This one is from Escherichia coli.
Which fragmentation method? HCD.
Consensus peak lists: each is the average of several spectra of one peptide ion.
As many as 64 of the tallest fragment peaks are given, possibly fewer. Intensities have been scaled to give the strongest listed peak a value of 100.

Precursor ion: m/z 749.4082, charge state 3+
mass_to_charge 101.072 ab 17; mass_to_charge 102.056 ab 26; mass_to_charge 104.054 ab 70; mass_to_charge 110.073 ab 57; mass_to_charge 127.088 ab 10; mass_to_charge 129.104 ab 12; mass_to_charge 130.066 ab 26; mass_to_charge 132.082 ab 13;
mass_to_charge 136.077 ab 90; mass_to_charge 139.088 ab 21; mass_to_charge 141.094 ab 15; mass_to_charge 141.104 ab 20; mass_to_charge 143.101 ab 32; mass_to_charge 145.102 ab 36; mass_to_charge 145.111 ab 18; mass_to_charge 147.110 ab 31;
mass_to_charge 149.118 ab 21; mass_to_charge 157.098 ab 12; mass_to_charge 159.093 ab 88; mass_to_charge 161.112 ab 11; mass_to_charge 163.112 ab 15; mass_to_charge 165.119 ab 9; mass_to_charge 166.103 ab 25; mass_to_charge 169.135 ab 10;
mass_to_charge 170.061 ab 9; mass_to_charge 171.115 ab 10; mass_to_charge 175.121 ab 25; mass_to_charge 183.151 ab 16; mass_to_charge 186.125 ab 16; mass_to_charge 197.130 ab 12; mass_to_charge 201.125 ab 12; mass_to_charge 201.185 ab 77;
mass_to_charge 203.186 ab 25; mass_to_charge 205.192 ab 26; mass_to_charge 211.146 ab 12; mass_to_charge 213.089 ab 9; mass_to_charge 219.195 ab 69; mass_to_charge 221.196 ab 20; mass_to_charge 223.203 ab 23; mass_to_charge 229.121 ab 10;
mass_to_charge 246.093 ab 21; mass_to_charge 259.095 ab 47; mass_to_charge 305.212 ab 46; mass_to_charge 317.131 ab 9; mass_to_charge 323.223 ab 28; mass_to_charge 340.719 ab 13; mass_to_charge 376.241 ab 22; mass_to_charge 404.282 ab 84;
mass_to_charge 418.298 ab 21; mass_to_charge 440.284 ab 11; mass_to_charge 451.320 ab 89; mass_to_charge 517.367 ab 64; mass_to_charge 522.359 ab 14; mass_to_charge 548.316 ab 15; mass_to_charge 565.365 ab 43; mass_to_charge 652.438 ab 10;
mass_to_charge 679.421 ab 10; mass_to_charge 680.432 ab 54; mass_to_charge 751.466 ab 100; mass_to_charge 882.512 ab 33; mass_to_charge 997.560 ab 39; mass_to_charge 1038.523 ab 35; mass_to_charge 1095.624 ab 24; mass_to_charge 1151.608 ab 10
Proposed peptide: [iTRAQ8plex]-VLYAMNVLGN[Deamidated]DWNK[iTRAQ8plex] [60%]; [iTRAQ8plex]-VLYAMNVLGNDWN[Deamidated]K[iTRAQ8plex] [40%]
The fragments leave the site open.
Marked peaks under the best match: 451.320 [y1 +K[iTRAQ8plex]] | 565.365 [y2 +N] | 1038.523 [y6] | 1151.608 [y7 +L] | 404.282 [b1 +[iTRAQ8plex]-V] | 517.367 [b2 +L] | 680.432 [b3 +Y] | 751.466 [b4 +A] | 882.512 [b5 +M] | 1095.624 [b7 +NV] | 652.438 [a3] | 171.115 [int(LG)] | 246.093 [int(MN)] | 317.131 [int(AMN)] | 104.054 [M immonium] | 136.077 [Y immonium] | 159.093 [W immonium] | 305.212 [whole tag]